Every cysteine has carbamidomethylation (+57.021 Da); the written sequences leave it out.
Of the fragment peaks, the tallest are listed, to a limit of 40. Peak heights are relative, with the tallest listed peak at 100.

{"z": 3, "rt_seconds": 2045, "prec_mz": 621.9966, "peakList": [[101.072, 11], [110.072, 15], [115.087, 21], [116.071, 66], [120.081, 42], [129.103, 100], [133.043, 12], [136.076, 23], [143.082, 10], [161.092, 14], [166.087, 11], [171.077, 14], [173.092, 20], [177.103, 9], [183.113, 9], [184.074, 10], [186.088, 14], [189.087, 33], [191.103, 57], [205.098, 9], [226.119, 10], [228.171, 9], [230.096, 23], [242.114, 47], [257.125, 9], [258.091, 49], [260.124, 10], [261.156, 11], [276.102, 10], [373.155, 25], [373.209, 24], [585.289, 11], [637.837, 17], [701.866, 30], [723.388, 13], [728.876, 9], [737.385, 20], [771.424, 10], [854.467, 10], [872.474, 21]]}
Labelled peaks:
mz,ion
191.103,y2
637.837,b13²⁺
701.866,b15²⁺
737.385,b16²⁺
173.092,y2-H2O
260.124,y3-H2O
373.209,y4-H2O
226.119,b2-NH3
728.876,b16-NH3²⁺
186.088,internal GAG
257.125,internal QGA
101.072,immonium Q
120.081,immonium F
Potential peptides:
1. KNFGPKGVGFGQGAGALSTA (prob. 0.60)
Observed mass: 1862.968 Da

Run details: Species sampled: Macrostomum lignano. Recorded for this sample: strain: DV1; material: tail tissue; extract: deglycosylated. Enzymatic digestion was performed using Lys-N. The instrument in this experiment was Q Exactive; ions were fragmented by HCD.